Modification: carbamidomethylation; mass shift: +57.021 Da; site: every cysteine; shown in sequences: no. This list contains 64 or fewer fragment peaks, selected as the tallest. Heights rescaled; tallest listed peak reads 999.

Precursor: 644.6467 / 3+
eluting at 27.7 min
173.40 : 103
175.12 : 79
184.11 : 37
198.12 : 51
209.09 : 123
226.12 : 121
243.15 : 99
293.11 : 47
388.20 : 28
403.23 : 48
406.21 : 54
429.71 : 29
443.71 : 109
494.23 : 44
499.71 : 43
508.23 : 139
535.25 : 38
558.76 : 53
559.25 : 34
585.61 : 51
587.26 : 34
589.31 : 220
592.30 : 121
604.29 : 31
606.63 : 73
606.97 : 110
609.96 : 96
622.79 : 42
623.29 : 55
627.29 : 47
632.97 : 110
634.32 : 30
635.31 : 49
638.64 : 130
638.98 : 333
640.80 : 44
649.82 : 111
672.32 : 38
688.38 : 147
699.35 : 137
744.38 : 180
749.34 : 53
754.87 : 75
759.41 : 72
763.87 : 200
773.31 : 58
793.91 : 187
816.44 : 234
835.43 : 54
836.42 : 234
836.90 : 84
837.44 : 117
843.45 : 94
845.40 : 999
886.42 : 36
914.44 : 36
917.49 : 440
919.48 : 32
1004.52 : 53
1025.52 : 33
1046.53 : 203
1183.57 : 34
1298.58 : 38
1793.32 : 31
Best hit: NKYEVDHETGAVWLDR - 0.99
Mods: none
Chemical formula: C85H126N24O28
Mass error: +0.5 ppm
Cleavages seen: 14 of 15
Peak identities: y1 at 175.12 | y3 at 403.23 | y4 at 589.31 | y5 at 688.38 | y6 at 759.41 | y7 at 816.44 | y8 at 917.49 | y9 at 1046.53 | y10++ at 592.30 | y11++ at 649.82 | y12++ at 699.35 | y13++ at 763.87 | y14++ at 845.40 | y15+++ at 606.63 | b2 at 243.15 | b3 at 406.21 | b4 at 535.25 | b5 at 634.32 | b6 at 749.34 | b7 at 886.42 | b7++ at 443.71 | b8++ at 508.23 | b9++ at 558.76 | b10++ at 587.26 | b11++ at 622.79 | b12++ at 672.32 | y11-H2O++ at 640.80 | y13-H2O++ at 754.87 | b2-NH3 at 226.12 | b3-H2O at 388.20 | b8-NH3++ at 499.71 | prec-H2O+++ at 638.64 | prec-NH3+++ at 638.98 | YE internal at 293.11 | y15+++ 13C at 606.97

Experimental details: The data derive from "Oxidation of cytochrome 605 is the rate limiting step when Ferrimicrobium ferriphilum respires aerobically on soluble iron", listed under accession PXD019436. The sample under study is from Ferrimicrobium acidiphilum DSM 19497. Sample details: run type: fraction series; strain: DSM 19497; material: cells; fraction: basic reverse phase fraction 06. The protease used was trypsin. Which instrument and fragmentation? Orbitrap Fusion and HCD.